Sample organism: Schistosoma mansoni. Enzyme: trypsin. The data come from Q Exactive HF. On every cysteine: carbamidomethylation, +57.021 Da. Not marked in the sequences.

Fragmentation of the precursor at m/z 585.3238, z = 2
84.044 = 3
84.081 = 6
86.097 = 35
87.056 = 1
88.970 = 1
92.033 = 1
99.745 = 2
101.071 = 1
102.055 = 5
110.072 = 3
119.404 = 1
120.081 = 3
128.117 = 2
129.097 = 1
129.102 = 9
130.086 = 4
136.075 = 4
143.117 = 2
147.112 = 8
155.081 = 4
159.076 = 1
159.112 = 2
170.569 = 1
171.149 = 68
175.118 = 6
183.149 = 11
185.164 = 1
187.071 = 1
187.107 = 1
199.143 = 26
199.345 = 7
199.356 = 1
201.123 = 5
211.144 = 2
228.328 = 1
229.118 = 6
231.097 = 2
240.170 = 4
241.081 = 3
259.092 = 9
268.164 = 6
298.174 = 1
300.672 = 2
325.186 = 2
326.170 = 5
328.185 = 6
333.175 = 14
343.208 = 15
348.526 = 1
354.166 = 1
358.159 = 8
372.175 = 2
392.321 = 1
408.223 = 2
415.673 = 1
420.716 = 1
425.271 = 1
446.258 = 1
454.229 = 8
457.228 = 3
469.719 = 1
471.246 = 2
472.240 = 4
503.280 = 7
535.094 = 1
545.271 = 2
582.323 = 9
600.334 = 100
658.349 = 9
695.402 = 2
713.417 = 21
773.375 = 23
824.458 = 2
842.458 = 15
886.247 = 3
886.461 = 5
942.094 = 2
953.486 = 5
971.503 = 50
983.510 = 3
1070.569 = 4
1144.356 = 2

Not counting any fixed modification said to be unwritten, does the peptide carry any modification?
Nope.

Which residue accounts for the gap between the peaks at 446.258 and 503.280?
Spacing 57.022 -> glycine (G), residue mass 57.021.

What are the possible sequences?
  VVEELPGIGEK | 99%

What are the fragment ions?
147.112 y1 | 333.175 y3 | 446.258 y4 | 503.280 y5 | 600.334 y6 | 300.672 y6++ | 713.417 y7 | 842.458 y8 | 971.503 y9 | 1070.569 y10 | 199.143 b2 | 328.185 b3 | 457.228 b4 | 129.102 y1-H2O | 130.086 y1-NH3 | 582.323 y6-H2O | 695.402 y7-H2O | 953.486 y9-H2O | 171.149 a2 | 155.081 int. PG | 159.076 int. GE-CO | 183.149 int. LP-CO | 187.071 int. GE | 201.123 int. VE-CO | 211.144 int. LP | 229.118 int. VE | 231.097 int. EE-CO | 241.081 int. EE-H2O | 259.092 int. EE | 268.164 int. LPG | 325.186 int. PGIG | 354.166 int. EEL-H2O | 358.159 int. VEE | 372.175 int. EEL | 454.229 int. PGIGE | 471.246 int. VEEL | 84.044 imm E-H2O | 84.081 imm K-NH3 | 86.097 imm L/I | 102.055 imm E

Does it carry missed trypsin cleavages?
No, none.

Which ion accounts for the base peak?
mz=600.334; ion=y6; description=the last 6 residues (PGIGEK), charge 1+